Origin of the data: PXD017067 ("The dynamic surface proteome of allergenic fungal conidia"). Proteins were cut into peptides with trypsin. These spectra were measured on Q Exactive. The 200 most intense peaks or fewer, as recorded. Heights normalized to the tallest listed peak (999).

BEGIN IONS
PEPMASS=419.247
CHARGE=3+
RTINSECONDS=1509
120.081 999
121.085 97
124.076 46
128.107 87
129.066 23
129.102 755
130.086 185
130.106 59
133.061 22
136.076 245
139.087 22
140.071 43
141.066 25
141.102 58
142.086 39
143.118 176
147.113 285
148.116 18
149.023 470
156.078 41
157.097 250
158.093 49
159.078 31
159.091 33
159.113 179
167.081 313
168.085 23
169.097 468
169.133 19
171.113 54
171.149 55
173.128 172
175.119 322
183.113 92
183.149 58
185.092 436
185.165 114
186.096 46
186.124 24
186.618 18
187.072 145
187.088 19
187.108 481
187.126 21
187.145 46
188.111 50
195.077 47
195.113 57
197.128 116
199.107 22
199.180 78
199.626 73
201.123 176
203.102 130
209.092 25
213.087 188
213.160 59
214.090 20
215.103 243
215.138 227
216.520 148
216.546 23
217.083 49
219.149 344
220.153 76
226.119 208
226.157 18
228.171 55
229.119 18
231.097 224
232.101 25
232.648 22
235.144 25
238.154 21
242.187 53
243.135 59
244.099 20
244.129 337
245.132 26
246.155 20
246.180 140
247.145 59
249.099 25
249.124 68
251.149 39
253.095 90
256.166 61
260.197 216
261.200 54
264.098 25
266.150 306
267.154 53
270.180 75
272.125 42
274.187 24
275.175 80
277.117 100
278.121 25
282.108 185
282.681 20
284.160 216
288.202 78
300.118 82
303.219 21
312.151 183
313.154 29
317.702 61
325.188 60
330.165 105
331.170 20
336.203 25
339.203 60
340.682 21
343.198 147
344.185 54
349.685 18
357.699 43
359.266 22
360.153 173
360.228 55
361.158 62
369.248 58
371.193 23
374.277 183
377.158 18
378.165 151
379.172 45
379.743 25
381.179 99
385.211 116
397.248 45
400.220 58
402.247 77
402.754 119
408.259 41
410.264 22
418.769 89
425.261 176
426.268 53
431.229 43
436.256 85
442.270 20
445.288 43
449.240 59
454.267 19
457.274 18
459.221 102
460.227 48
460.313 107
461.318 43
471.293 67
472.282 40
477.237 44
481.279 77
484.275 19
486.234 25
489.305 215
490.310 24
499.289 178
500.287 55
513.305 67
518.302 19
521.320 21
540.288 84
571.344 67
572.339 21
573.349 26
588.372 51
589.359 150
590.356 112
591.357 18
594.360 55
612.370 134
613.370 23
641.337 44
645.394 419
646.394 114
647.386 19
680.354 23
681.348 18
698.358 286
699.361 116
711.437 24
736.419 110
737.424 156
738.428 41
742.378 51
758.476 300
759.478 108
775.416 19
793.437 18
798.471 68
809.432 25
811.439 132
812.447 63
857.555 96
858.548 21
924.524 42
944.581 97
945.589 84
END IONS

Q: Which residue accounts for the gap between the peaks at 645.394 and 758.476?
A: The gap equals 113.082 and corresponds to leucine or isoleucine (L/I), which has a residue mass of 113.084.

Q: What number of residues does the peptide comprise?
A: Its length is 12 residues.

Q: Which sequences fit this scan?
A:
1) VDPSVLGVDKVK 0.99

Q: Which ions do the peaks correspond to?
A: y1-H2O = 129.102, y1-NH3 = 130.086, y1-H2O 13C = 130.106, y1 = 147.113, y1 13C = 148.116, a2 = 187.108, a2 13C = 188.111, b2 = 215.103, y2-H2O = 228.171, y2 = 246.180, VLG internal = 270.180, GVD internal = 272.125, DPS-H2O internal = 282.108, a3 = 284.160, DPS internal = 300.118, b3 = 312.151, b3 13C = 313.154, VDK internal = 343.198, VLGV internal = 369.248, y3 = 374.277, y7++ = 379.743, b4-H2O = 381.179, LGVD internal = 385.211, PSVL internal = 397.248, GVDK internal = 400.220, VDKV internal = 442.270, PSVLG internal = 454.267, y4-H2O = 471.293, y4-NH3 = 472.282, y4 = 489.305, y4 13C = 490.310, y10++ = 521.320, y5-NH3 = 571.344, y5 = 588.372, y6 = 645.394, y6 13C = 646.394, y7 = 758.476, y7 13C = 759.478, y8 = 857.555, y9 = 944.581, y9 13C = 945.589

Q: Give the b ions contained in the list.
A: b2 and b3.